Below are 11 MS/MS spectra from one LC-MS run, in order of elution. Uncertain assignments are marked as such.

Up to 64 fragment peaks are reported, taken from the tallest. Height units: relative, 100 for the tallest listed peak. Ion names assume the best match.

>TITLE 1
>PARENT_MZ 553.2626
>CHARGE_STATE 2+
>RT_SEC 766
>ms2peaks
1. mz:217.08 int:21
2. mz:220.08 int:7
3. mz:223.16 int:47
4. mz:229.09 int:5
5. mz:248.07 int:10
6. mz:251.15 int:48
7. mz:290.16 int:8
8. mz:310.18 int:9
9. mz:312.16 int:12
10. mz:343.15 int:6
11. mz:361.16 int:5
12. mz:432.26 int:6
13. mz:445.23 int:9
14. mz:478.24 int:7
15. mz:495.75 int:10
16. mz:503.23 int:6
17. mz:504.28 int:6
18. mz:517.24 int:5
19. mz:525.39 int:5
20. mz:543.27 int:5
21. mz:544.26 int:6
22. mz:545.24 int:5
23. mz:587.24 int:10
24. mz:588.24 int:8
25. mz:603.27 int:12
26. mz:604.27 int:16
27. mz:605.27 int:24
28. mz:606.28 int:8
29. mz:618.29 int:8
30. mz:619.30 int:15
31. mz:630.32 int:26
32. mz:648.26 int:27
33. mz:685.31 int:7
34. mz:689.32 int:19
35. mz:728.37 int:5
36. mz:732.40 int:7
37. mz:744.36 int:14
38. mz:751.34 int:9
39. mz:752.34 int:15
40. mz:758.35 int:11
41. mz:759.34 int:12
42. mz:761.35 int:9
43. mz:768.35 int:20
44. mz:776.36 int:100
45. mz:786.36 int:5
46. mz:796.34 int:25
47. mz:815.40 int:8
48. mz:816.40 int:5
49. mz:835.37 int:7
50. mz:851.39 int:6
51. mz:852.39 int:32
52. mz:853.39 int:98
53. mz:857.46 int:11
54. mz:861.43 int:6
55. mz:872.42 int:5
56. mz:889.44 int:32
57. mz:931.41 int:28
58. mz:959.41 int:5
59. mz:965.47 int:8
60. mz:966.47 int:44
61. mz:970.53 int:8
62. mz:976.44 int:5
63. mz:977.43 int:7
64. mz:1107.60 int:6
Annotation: none made
Suggested sequence: none found

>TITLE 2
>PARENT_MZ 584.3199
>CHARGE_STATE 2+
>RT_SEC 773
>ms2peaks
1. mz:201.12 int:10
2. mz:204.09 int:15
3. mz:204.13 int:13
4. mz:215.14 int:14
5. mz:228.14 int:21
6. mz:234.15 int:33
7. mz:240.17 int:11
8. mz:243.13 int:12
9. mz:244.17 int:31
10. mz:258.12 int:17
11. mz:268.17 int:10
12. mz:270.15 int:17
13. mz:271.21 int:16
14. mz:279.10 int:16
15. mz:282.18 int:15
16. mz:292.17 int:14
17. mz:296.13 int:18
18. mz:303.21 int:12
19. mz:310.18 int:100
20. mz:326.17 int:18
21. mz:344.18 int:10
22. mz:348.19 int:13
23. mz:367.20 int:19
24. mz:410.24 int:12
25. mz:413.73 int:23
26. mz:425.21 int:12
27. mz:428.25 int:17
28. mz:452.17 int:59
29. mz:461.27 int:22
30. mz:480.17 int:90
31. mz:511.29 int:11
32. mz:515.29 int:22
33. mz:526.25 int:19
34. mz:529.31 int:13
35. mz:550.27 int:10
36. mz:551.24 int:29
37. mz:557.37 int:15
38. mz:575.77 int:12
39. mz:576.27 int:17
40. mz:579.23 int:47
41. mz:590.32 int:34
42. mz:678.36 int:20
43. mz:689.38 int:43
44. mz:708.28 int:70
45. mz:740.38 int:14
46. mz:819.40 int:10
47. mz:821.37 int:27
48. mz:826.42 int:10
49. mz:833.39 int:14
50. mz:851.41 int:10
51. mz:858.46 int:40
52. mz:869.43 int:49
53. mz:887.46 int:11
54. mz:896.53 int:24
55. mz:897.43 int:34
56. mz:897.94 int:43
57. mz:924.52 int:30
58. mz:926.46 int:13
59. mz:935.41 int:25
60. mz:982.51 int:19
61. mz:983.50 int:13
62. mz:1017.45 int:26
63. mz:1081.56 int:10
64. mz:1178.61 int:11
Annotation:
y2 310.18
y3 425.21
y4 526.25
y6 740.38
y7 869.43
y8 982.51
b3 428.25
b7 858.46
y2-H2O 292.17
y7-H2O 851.41
b2-NH3 282.18
b3-H2O 410.24
b4-H2O 511.29
a2 271.21
int. IET-H2O 326.17
int. IET 344.18
Suggested sequence: K[Carbamidomethyl]IETITDYK (55%); else [Carbamidomethyl]-KIETITDYK (35%)
The site of the modification is ambiguous.

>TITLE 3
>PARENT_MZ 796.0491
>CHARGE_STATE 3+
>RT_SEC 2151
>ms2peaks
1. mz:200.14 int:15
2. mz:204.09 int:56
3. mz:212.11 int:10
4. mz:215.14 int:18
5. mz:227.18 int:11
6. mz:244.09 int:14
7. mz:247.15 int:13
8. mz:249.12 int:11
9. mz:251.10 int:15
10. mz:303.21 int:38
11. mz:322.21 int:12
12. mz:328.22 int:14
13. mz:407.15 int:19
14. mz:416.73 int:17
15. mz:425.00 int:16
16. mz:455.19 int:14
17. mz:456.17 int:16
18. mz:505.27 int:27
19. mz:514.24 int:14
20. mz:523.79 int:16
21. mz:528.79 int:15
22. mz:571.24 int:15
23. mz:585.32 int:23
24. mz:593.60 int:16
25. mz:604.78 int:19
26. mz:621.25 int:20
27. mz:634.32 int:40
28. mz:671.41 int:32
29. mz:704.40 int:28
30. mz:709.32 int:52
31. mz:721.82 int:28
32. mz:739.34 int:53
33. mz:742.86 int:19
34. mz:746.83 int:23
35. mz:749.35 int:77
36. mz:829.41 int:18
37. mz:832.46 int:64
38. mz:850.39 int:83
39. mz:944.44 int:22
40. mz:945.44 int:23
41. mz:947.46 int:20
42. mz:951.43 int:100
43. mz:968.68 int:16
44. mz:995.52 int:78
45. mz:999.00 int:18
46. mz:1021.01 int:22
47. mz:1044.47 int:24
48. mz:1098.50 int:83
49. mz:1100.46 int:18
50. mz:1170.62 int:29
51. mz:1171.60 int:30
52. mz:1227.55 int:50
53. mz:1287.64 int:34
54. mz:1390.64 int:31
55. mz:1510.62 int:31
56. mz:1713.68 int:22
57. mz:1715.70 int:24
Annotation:
y2 303.21
y4 505.27
y5 634.32
y6 749.35
y7 850.39
y8 951.43
y9 1098.50
y10 1227.55
y11 1390.64
y16++ 1044.47
b6 704.40
b7 832.46
b7++ 416.73
b8 995.52
b10 1287.64
int. LI 227.18
int. FT 249.12
int. DYQ 407.15
int. YQY 455.19
Suggested sequence: ALIKDYQYYEFTTDESDRK picked at isotope +1 (99%)
Mods: none
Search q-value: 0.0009
Stretches of unproven order: A1-I3, K4-Y6, S16-D17, R18-K19

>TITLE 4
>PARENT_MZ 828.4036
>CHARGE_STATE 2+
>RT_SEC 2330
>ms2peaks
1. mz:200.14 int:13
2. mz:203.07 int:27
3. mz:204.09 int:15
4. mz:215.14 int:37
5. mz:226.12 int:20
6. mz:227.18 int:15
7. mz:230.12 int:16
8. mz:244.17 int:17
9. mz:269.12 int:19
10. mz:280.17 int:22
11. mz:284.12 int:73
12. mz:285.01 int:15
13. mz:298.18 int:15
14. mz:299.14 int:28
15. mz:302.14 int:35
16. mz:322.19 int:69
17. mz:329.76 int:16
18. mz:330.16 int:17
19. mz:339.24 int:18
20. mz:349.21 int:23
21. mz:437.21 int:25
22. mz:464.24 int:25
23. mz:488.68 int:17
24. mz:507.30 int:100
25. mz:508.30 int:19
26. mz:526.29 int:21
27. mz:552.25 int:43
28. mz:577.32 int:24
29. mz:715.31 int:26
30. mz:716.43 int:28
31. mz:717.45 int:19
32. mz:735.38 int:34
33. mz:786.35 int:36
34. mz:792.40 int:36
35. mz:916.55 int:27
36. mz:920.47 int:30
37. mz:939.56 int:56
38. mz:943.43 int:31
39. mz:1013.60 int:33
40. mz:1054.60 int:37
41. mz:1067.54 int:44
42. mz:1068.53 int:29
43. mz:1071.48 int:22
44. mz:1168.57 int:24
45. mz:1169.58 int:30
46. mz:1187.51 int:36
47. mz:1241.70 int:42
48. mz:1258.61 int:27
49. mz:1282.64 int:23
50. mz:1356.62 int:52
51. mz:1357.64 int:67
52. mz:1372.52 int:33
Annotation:
y3 349.21
y4 464.24
y5 577.32
y7 792.40
y8 920.47
y9 1067.54
y10 1168.57
y11 1282.64
b2 203.07
b3 302.14
b3-H2O 284.12
y10 13C 1169.58
Suggested sequence: DSVANTFQNTLDTTK picked at isotope +1 (99%)
Mods: none
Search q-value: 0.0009
Stretches of unproven order: D1-S2, N9-T10, T13-K15

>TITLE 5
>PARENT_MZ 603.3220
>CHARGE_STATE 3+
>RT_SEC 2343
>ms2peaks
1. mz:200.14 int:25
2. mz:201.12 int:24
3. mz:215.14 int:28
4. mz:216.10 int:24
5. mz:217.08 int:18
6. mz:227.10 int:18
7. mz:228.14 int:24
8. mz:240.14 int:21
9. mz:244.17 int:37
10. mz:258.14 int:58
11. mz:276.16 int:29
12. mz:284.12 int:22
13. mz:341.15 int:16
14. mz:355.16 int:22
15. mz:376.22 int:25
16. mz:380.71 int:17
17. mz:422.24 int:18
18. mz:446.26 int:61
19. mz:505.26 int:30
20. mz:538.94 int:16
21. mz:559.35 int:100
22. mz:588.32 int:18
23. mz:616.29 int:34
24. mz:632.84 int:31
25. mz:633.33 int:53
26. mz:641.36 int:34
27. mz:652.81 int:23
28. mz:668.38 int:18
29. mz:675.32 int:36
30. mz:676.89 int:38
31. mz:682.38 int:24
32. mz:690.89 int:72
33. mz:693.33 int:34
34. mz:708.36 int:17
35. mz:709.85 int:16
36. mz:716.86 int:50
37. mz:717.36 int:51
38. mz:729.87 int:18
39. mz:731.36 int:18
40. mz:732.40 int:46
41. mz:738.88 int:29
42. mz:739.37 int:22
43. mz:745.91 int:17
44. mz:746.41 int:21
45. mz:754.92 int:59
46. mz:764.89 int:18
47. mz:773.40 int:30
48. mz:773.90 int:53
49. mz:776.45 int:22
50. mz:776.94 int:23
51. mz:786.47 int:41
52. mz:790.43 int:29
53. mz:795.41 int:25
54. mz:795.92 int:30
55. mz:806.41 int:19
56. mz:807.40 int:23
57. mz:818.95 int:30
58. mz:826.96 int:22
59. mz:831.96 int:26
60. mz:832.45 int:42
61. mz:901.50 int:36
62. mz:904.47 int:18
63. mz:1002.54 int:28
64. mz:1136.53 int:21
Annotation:
y2 276.16
y4 446.26
y5 559.35
y7 786.47
y8 901.50
y9 1002.54
b6 693.33
b7 806.41
b10 1136.53
y2-H2O 258.14
b3-NH3 355.16
b6-H2O 675.32
Suggested sequence: ADK[Carbamidomethyl]YGTLTDNIIGIEK (40%); else [Carbamidomethyl]-ADKYGTLTDNIIGIEK (15%); else AD[Carbamidomethyl]KYGTLTDNIIGIEK (15%)
The site of the modification is ambiguous.

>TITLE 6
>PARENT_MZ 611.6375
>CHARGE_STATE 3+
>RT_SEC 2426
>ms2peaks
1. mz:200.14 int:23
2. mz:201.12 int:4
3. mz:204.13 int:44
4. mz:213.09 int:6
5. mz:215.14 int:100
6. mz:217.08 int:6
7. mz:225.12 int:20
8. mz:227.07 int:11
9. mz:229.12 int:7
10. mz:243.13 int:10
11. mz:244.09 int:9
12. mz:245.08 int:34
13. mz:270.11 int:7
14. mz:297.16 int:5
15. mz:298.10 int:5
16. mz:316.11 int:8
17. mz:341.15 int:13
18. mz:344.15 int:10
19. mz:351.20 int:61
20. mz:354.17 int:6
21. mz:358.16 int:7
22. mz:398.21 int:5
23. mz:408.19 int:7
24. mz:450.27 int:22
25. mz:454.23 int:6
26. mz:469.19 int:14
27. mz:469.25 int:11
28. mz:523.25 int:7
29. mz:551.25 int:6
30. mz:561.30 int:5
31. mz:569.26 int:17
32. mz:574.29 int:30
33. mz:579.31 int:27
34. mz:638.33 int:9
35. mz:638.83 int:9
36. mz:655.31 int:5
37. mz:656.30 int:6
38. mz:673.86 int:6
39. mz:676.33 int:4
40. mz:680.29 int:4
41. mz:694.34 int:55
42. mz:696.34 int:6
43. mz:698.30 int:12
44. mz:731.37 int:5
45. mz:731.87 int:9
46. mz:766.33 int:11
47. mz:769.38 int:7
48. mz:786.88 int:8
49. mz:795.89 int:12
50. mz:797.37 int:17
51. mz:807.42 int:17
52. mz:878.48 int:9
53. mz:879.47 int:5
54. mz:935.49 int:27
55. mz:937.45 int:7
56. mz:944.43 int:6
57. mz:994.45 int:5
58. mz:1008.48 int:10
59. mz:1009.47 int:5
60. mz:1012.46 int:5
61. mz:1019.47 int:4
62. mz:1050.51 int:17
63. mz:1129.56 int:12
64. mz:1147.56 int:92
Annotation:
y2 204.13
y3 351.20
y4 450.27
y5 579.31
y6 694.34
y7 807.42
y9 935.49
y10 1050.51
y11 1147.56
y11++ 574.29
y12++ 638.33
y13++ 673.86
y14++ 731.37
y15++ 795.89
b2 243.13
y5-H2O 561.30
y6-H2O 676.33
y11-H2O 1129.56
y15-H2O++ 786.88
b2-H2O 225.12
b3-H2O 354.17
a2 215.14
int. AK 200.14
int. LD-CO 201.12
int. PN[Deamidated] 213.09
int. ED-CO 217.08
int. ED-H2O 227.07
int. LD 229.12
int. N[Deamidated]GA 244.09
int. ED 245.08
int. PN[Deamidated]G 270.11
int. EDA-H2O 298.10
int. EDA 316.11
int. PN[Deamidated]GA 341.15
int. DEV 344.15
int. IED 358.16
int. KPN[Deamidated]G 398.21
int. PN[Deamidated]GAL 454.23
int. PN[Deamidated]GALD 569.26
y12++ 13C 638.83
y14++ 13C 731.87
Suggested sequence: EIEDAKPN[Deamidated]GALDEVFGK (99%)
Mods: deamidation on N8
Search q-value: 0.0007
Stretches of unproven order: E1-I2, G9-A10, G16-K17

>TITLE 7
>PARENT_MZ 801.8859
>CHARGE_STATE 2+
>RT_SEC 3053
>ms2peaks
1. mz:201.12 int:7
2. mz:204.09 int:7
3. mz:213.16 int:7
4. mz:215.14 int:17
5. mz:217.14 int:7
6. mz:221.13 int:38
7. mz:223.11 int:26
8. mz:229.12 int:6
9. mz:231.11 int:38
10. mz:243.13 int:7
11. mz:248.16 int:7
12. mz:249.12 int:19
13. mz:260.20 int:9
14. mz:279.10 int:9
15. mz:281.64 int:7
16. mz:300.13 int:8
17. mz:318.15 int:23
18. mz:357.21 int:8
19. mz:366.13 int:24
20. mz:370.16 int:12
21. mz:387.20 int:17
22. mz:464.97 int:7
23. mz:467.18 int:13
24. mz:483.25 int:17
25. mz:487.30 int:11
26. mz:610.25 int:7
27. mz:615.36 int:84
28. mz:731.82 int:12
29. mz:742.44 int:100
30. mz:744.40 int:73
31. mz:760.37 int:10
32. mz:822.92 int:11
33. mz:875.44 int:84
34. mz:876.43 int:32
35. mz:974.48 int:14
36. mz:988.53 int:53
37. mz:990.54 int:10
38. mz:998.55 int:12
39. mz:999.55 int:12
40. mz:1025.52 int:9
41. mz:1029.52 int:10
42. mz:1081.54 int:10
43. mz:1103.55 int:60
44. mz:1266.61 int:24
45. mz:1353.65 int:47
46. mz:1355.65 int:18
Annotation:
y4 487.30
y6 615.36
y7 744.40
y8 875.44
y9 988.53
y10 1103.55
y11 1266.61
y12 1353.65
b2 249.12
b2-H2O 231.11
b3-H2O 318.15
a2 221.13
int. DL-CO 201.12
int. DL 229.12
int. YD 279.10
int. SYD 366.13
int. TSYD 467.18
Suggested sequence: FTSYDLMEGAQALR picked at isotope +1 (99%)
Mods: none
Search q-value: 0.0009
Stretches of unproven order: F1-T2, G9-A10, Q11-R14

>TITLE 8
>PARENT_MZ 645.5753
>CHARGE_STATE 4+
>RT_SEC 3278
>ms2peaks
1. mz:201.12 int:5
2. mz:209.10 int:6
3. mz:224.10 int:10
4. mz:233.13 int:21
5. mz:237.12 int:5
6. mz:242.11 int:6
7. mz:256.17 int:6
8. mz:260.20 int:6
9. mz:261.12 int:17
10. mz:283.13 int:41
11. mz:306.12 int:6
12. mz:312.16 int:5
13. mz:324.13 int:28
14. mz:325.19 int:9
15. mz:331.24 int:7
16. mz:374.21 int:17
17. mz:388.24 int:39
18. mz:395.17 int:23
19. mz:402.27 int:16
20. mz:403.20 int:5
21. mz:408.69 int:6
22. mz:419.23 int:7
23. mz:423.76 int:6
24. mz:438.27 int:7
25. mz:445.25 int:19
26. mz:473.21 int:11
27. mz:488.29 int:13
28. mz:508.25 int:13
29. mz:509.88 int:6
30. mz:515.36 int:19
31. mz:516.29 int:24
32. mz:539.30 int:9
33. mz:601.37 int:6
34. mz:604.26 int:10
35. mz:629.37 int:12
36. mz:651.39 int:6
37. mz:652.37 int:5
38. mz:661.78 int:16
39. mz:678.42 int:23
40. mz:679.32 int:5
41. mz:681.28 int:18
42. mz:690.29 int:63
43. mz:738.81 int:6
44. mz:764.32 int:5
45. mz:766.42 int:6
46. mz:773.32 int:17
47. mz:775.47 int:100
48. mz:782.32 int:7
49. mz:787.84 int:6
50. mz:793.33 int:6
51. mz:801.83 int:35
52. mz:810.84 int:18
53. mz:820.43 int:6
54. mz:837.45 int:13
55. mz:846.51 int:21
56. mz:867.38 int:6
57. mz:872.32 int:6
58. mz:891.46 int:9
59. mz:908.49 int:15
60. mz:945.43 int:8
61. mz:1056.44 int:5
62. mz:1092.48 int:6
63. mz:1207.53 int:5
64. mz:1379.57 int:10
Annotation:
y2 260.20
y3 331.24
y4 402.27
y5 515.36
y6 678.42
y7 775.47
y7++ 388.24
y8 846.51
y8++ 423.76
y13++ 629.37
b3 324.13
b4 395.17
b5 508.25
b7 679.32
b8++ 408.69
b9 945.43
b9++ 473.21
b10 1092.48
b11 1207.53
b11++ 604.26
b12++ 661.78
b13 1379.57
b13++ 690.29
b14++ 738.81
b15++ 782.32
b16++ 810.84
b17++ 867.38
b3-H2O 306.12
b13-H2O++ 681.28
b15-H2O++ 773.32
b16-H2O++ 801.83
int. AH 209.10
int. GPS-H2O 224.10
int. PY-CO 233.13
int. GPS 242.11
int. LAA 256.17
int. PY 261.12
int. PYL 374.21
int. YLAA 419.23
int. LAPY 445.25
int. PYLAA 516.29
Suggested sequence: DAHAIGNHEFDDGPSGLAPYLAALK (90%)
Mods: none
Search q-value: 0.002
Stretches of unproven order: D1-H3, G6-N7, L24-K25

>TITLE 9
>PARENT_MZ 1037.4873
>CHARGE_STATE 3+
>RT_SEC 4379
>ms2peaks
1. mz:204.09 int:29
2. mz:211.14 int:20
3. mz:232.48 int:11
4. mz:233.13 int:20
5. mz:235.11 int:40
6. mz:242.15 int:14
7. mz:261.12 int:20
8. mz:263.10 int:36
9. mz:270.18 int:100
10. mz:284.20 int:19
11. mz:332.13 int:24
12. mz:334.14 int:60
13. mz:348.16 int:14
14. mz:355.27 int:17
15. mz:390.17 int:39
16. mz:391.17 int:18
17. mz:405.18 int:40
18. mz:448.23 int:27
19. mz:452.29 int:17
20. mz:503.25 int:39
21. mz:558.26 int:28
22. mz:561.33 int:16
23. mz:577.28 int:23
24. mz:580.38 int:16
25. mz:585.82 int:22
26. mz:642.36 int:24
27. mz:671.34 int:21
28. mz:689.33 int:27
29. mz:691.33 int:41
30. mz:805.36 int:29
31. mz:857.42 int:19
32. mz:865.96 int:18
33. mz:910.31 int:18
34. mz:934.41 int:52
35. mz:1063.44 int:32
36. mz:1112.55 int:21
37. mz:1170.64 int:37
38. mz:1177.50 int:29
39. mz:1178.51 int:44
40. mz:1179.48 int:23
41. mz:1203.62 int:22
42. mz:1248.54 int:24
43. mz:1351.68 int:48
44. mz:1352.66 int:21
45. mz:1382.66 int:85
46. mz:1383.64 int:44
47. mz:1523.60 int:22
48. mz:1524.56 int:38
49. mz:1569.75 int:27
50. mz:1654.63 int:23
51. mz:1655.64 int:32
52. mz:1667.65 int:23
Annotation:
y3 448.23
y4 577.28
y5 691.33
y6 805.36
y7 934.41
y8 1063.44
y9 1177.50
y10 1248.54
y12 1523.60
y13 1654.63
b2 263.10
b3 334.14
b4 405.18
b10 1170.64
b10++ 585.82
b11++ 642.36
a2 235.11
int. LAV 284.20
int. PIIQ 452.29
y9 13C 1178.51
y13 13C 1655.64
Suggested sequence: DFAAWKPIIQLAVMDC[Carbamidomethyl]ANEENNEIC[Carbamidomethyl]R picked at isotope +3 (99%)
Mods: carbamidomethylation on C16 and carbamidomethylation on C25
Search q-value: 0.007
Stretches of unproven order: D1-F2, W5-Q10, A12-V13, D15-C16, I24-R26

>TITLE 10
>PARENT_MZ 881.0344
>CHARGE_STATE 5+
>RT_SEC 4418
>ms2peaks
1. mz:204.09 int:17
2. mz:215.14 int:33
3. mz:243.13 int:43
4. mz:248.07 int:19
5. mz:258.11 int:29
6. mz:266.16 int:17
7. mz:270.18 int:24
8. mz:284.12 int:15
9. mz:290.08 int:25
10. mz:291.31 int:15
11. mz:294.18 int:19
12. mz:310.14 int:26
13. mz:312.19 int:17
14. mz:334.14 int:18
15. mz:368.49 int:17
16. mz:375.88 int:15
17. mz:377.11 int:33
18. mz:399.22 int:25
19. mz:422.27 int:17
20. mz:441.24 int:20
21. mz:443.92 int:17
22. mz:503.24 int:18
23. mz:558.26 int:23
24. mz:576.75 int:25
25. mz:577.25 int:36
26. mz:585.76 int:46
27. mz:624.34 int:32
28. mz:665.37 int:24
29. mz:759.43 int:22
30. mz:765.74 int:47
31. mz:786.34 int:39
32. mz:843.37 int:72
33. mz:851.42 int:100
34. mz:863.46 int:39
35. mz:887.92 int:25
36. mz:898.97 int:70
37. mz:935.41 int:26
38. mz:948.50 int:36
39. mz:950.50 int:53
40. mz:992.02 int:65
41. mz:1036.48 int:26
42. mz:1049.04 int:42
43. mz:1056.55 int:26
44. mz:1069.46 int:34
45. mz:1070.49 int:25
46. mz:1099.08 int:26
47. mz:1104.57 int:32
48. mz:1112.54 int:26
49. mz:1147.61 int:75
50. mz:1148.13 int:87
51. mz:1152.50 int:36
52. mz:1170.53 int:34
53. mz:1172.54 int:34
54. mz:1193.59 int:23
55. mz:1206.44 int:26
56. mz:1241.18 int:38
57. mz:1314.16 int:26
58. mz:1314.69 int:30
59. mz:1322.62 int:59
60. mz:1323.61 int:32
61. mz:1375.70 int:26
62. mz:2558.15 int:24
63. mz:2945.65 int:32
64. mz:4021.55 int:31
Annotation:
y3 422.27
y5 624.34
y16++ 898.97
y17++ 948.50
y18++ 992.02
y20++ 1099.08
y21++ 1147.61
y24++ 1314.16
b7 786.34
b8 843.37
b10 1069.46
b11 1170.53
b11++ 585.76
b21++ 1152.50
b11-H2O++ 576.75
int. EAG 258.11
int. GPE 284.12
int. PTL-H2O 294.18
int. PTL 312.19
int. FGE 334.14
int. SC[Carbamidomethyl]E 377.11
int. PTLS 399.22
int. PETI 441.24
b11-H2O++ 13C 577.25
Suggested sequence: GVEHYEAGPETISC[Carbamidomethyl]EIFGEPTLSVSSTLEDALKLDSDFKK picked at isotope +2 (90%)
Mods: carbamidomethylation on C14
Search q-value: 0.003
Stretches of unproven order: G1-A7, P9-E10, I12-I16, F17-E19, S25-D35, S36-D37, F38-K40

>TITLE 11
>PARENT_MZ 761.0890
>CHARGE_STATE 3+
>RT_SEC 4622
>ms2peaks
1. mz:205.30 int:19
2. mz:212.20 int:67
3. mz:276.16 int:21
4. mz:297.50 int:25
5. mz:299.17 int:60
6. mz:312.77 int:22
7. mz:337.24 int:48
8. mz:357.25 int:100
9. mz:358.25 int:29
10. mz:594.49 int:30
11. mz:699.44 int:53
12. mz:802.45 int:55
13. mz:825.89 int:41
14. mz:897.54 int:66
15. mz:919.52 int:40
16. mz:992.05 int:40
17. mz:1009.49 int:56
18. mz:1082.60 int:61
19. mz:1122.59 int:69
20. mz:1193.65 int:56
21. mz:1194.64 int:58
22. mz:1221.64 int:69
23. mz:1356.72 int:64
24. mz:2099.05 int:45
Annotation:
y3 357.25
y7 699.44
y9 897.54
y18++ 992.05
b3 299.17
b9 1009.49
b10 1122.59
b11 1221.64
Suggested sequence: ANLLFLDAELVYPTATGLPLK with a sodium ion in place of a proton (+21.982 Da) (unlocalised) (40%)

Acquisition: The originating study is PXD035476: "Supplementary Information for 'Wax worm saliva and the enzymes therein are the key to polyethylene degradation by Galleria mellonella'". Organism: Galleria mellonella. Saliva diluted in Tris-Cl/NaCl/DTT/glycerol buffer; tryptic peptides separated on Easy-nLC 1000 with PepMap C18 (15 cm), 60 min gradient; Q Exactive HF, data-dependent top-15 HCD, positive mode; Sequest/Proteome Discoverer search. Sample details: material: saliva; time: larva; medium: beeswax. The proteins had been digested by trypsin. Note that the instrument was Q Exactive HF.